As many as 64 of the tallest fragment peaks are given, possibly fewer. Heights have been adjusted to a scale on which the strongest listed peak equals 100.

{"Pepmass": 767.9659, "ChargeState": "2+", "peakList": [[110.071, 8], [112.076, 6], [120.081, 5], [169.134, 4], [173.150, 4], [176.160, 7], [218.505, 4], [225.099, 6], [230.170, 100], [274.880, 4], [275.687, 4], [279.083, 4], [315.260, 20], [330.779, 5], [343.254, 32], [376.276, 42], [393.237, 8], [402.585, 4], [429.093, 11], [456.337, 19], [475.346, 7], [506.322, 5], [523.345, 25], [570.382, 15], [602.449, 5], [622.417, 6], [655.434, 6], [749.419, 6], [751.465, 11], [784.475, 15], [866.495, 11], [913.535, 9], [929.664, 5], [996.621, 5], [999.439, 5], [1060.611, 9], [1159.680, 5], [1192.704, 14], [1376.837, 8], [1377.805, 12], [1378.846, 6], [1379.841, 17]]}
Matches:
1. (tmt)-ILNVDEFVK(tmt) (99%)
Precursor mass error: +0.0 ppm
Intensity explained: 58%
Bonds covered: 8 of 8
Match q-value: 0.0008
Taxon: Rattus norvegicus
Measured neutral mass: 1533.917 Da
Peak assignments:
| m/z | ion |
|---|---|
| 120.081 | imm. F |
| 230.170 | whole tag |
| 315.260 | a1 |
| 343.254 | b1 |
| 376.276 | y1 |
| 456.337 | b2 |
| 475.346 | y2 |
| 570.382 | b3 |
| 622.417 | y3 |
| 751.465 | y4 |
| 784.475 | b5 |
| 866.495 | y5 |
| 913.535 | b6 |

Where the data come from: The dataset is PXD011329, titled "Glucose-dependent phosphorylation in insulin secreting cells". Origin (species): Rattus norvegicus. Sample details: strain: INS-1E; material: cell lysate; medium: Krebs-Ringer bicarbonate HEPES buffer; multiplexed conditions: high glucose 16.7 mM and low glucose 2.5 mM at 5, 30 and 60 min. The sample was digested using trypsin. The instrument used was LTQ Orbitrap Elite.